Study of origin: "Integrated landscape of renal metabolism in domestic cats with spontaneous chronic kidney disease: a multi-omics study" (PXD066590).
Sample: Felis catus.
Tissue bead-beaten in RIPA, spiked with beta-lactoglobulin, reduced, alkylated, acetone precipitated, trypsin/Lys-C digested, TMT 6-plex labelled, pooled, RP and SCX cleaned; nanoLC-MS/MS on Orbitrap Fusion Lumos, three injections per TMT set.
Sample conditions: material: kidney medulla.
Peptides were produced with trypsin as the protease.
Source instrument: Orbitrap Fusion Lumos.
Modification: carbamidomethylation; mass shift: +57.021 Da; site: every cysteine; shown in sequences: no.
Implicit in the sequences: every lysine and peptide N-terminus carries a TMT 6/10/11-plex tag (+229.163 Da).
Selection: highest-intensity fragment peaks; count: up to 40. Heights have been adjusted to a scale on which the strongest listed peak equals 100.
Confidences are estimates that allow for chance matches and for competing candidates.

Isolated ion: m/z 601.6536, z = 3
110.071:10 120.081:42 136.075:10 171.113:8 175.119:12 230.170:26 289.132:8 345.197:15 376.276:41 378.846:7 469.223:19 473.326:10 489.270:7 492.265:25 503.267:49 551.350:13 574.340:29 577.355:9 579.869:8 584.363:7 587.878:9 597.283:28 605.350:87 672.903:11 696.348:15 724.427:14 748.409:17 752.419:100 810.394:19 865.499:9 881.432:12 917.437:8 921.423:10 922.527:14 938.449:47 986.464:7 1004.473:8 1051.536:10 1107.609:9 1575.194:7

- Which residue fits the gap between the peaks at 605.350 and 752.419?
  gap=147.069; residue=phenylalanine (F); residue mass=147.068

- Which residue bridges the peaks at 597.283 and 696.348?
  Gap: 99.065 | Match: valine (V) | Residue mass: 99.068

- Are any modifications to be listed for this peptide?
  The answer is no.

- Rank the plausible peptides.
  DFLFLGANVQYMR (99%)

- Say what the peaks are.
  b4 at 752.42, b3 at 605.35, y8 at 938.45, F immonium at 120.08, y4 at 597.28, tag ion at 230.17, b2 at 492.27, y6 at 810.39, y3 at 469.22, b1 at 345.20, y5 at 696.35, a4 at 724.43, b6 at 922.53, y1 at 175.12, y7 at 881.43, y9 at 1051.54, Y immonium at 136.08, y8-NH3 at 921.42, b5 at 865.50, b8 at 1107.61, a3 at 577.36, y2-NH3 at 289.13, int(LG) at 171.11

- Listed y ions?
  y1, y3, y4, y5, y6, y7, y8 and y9.

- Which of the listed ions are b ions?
  b1, b2, b3, b4, b5, b6 and b8.

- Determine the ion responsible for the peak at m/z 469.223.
  m/z 469.223 is labelled y3, which refers to the last 3 residues (YMR), charge 1+.